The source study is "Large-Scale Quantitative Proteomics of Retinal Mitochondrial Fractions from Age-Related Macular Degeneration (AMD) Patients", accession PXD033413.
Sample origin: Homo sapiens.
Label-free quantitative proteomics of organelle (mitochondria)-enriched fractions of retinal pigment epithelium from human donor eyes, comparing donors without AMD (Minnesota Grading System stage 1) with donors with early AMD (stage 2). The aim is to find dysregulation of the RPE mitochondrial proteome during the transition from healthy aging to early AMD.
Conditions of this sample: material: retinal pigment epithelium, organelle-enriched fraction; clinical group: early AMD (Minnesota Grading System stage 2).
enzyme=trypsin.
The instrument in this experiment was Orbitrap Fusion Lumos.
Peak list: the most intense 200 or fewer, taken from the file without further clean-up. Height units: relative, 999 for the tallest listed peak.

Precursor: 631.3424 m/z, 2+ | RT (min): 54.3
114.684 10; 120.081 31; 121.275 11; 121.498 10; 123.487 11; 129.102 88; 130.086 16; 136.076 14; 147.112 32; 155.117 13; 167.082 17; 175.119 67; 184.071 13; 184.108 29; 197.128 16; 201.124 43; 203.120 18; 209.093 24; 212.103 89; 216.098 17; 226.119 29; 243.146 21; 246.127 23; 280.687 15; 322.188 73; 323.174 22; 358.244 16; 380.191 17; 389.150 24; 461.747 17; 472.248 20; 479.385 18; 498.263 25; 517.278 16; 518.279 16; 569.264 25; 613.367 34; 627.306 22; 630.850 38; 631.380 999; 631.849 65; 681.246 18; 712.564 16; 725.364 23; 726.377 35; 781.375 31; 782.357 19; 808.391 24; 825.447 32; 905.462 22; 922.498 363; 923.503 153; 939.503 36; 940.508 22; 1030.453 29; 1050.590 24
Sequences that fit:
1. PNKPVVEWHR: 0.99
PTMs: none
Molecular formula: C58H88N18O14
Monoisotopic mass: 1260.6727 Da
Precursor error: -2.0 ppm
Explained intensity: 34%
Protein match: ADP-dependent glucokinase (ADPGK, Q9BRR6)
Taxon: Homo sapiens
Specificity: one end was not made by the enzyme
Order not shown by the fragments: P1-N2, W8-H9
Fragment matches:
y1 +R 175.119
y3 +WH 498.263
y4 +E 627.306
y5 +V 726.377
y6 +V 825.447
y7 +P 922.498
y7++ 461.747
y8 +K 1050.590
b2 +PN 212.103
y7-NH3 905.462
y8-NH3++ 517.278
b3-H2O 322.188
b3-NH3 323.174
a2 184.108
internal NK 243.146
y7 13C 923.503